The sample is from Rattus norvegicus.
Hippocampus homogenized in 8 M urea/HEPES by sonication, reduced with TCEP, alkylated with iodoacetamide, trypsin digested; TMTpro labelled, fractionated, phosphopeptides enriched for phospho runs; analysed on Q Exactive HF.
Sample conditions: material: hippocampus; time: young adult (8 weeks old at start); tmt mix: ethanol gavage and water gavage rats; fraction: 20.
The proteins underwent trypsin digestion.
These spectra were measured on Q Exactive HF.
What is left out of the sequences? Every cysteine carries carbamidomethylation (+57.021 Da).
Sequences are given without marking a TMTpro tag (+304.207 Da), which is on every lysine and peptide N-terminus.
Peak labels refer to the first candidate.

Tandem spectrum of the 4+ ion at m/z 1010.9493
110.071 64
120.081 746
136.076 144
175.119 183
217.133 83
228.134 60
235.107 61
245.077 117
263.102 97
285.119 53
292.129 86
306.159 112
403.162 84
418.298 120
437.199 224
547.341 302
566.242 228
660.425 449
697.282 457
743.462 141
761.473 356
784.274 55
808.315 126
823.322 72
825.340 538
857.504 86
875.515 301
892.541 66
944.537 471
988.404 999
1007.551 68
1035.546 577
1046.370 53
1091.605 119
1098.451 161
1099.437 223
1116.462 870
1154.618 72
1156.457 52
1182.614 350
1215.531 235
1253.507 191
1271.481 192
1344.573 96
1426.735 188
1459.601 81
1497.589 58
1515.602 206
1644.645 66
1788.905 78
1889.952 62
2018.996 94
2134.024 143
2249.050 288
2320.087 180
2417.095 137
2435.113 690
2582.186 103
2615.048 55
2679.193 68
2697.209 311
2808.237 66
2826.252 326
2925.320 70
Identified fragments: y1+ +R = 175.119; y2+ +M = 306.159; y3+ +M = 437.199; y4+ +E = 566.242; y5+ +M = 697.282; y6+ +Q = 825.340; y7+ +Y = 988.404; y8+ +Q = 1116.462; y9+ +V = 1215.531; y10+ +E = 1344.573; y11+ +D = 1459.601; y21+ = 2615.048; b1+ +L = 418.298; b2+ +E = 547.341; b3+ +I = 660.425; b4+ +T = 761.473; b5+ +N = 875.515; b6+ +C = 1035.546; b7+ +F = 1182.614; b9+ +PF = 1426.735; b12+ +PQH = 1788.905; b13+ +T = 1889.952; b14+ +E = 2018.996; b15+ +D = 2134.024; b16+ +D = 2249.050; b17+ +A = 2320.087; b18+ +D = 2435.113; b19+ +F = 2582.186; b20+ +D = 2697.209; b21+ +E = 2826.252; b22+ +V = 2925.320; y6-NH3+ = 808.315; y8-H2O+ = 1098.451; y8-NH3+ = 1099.437; b4-H2O+ = 743.462; b5-H2O+ = 857.504; b18-H2O+ = 2417.095; b20-H2O+ = 2679.193; b21-H2O+ = 2808.237; a6+ = 1007.551; a7+ = 1154.618; internal-VQ = 228.134; internal-DF-CO = 235.107; internal-ED = 245.077; internal-DF = 263.102; internal-QY = 292.129; immonium H = 110.071; immonium F = 120.081; immonium Y = 136.076
Suggested sequence: LEITNCFPFPQHTEDDADFDEVQYQMEMMR - very high
PTMs: only the fixed ones
Theoretical neutral mass: 4039.7698 Da
Explained intensity: 86%
Cleavages seen: 26 of 29
Stretches of unproven order: P8-F9, P10-H12